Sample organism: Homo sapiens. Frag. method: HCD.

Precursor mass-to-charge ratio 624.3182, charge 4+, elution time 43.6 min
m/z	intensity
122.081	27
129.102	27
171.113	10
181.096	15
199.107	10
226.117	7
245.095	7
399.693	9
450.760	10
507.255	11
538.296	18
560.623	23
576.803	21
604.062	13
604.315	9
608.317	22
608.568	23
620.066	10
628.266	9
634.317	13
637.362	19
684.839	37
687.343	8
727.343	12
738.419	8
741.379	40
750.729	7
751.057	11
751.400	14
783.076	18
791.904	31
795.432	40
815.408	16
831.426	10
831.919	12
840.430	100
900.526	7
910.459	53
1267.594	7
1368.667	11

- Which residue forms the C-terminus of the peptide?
  That is tyrosine (Y).

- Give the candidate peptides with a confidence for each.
  #1 M[Oxidation]PSGKVAQPTITDNKDGTVTVRY (0.99)

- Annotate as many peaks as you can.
  int. VA 171.113 | b2-CH4SO 181.096 | int. PT 199.107 | int. QP 226.117 | b2 245.095 | b8-NH3^2+ 399.693 | b10^2+ 507.255 | y4 538.296 | y15^3+ 560.623 | y10^2+ 576.803 | precursor-CH4SO^4+ 608.317 | precursor-CH4SO^4+ 13C 608.568 | precursor-NH3^4+ 620.066 | y11^2+ 634.317 | y5 637.362 | y12^2+ 684.839 | b7 687.343 | y6 738.419 | y13^2+ 741.379 | y21^3+ 750.729 | y22^3+ 783.076 | y14^2+ 791.904 | y7 795.432 | b8 815.408 | y15-H2O^2+ 831.426 | y15-NH3^2+ 831.919 | y15^2+ 840.430 | y8 910.459 | y12 1368.667

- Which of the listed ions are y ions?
  y4, y5, y6, y7, y8, y10, y11, y12, y13, y14, y15, y21 and y22.

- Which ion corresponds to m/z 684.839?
  m/z 684.839 is assigned as y12^2+, that is, the last 12 residues (TDNKDGTVTVRY), charge 2+.

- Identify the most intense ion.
  The identity of the m/z 840.430 peak is y15^2+: the last 15 residues (PTITDNKDGTVTVRY), charge 2+.

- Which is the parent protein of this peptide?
  Filamin-A (FLNA, P21333), residues 1810 to 1832.